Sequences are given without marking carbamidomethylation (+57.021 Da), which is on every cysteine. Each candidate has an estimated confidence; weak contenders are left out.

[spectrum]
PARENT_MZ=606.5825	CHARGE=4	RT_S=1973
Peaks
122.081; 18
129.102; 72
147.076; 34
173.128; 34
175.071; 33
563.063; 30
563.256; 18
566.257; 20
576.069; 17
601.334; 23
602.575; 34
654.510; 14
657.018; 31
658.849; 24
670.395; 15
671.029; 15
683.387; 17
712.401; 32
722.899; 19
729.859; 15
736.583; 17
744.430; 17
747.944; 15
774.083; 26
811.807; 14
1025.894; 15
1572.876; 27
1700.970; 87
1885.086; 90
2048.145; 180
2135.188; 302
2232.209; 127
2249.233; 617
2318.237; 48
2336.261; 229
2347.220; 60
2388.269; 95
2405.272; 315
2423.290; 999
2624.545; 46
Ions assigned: 601.334 y10^2 | 658.849 y11^2 | 722.899 y12^2 | 1572.876 y13 | 1700.970 y14 | 1885.086 y16 | 712.401 y18^3 | 563.063 y19^4 | 2336.261 y20 | 175.071 b2 | 2232.209 y19-NH3 | 2318.237 y20-H2O | 147.076 a2 | 2423.290 precursor
Candidate sequences: {"SSNSYAIKKKDELERVAKSNR": 0.99}
Modified residues: none
Chemical formula: C102H175N33O35
Theoretical neutral mass: 2422.2928 Da
Intensity explained: 47%
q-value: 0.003
Species: Homo sapiens

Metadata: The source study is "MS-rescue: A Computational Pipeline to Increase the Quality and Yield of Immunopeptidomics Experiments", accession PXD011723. The material is from Homo sapiens. Detergent lysis, W6/32 anti-HLA class I immunoprecipitation, acid elution, reversed-phase prefractionation pooled into two fractions (odd/even), nano-UPLC-MS/MS on Orbitrap Fusion Lumos, unspecific cleavage, label-free. Protease: none. Measurements were performed with Orbitrap Fusion Lumos as the instrument.